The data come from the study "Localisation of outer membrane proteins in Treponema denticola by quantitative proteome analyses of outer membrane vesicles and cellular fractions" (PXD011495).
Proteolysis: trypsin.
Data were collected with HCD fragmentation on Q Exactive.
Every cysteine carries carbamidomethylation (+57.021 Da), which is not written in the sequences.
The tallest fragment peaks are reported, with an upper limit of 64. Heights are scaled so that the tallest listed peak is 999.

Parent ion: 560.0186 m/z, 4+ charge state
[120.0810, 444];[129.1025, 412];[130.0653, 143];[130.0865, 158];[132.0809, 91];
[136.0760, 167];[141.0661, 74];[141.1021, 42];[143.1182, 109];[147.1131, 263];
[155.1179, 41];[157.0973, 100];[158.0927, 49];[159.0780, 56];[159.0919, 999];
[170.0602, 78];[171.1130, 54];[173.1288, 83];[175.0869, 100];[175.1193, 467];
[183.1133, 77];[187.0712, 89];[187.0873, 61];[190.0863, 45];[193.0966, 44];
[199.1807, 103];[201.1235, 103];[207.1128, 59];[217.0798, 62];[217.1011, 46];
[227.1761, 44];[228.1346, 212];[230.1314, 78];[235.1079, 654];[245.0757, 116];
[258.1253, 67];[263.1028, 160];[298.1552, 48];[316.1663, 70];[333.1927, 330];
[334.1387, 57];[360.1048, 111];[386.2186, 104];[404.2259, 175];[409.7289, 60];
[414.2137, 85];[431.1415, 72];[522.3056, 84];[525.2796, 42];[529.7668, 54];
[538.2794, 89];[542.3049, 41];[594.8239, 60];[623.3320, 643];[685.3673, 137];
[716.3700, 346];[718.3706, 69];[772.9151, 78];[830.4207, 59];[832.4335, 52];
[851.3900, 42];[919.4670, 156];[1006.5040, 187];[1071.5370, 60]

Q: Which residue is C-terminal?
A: That is arginine (R).

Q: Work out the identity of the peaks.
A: 120.0810 = immonium F, 143.1182 = internal-GI-CO, 158.0927 = y1-NH3, 159.0780 = internal-AD-CO, 159.0919 = immonium W, 171.1130 = internal-GI, 175.1193 = y1, 187.0712 = internal-AD, 235.1079 = a2, 245.0757 = internal-DE, 263.1028 = b2, 334.1387 = b3, 360.1048 = internal-DED, 409.7289 = y6^2, 431.1415 = internal-ADED, 529.7668 = y8-NH3^2, 538.2794 = y8^2, 594.8239 = y9^2, 623.3320 = y10^2, 716.3700 = y11^2, 772.9151 = y12^2, 830.4207 = y13^2

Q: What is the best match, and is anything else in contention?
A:
- DFADEDLWGIQEERETKR [very high]

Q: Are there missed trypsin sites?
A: Yes: after R14 and K17 (2 in all).

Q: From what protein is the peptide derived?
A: Flagellar filament outer layer protein (flaA, Q73M00), residues 293 to 310.

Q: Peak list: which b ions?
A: b2 and b3.

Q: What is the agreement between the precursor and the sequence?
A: Compared with the calculated m/z (560.0172), the error amounts to +2.5 ppm.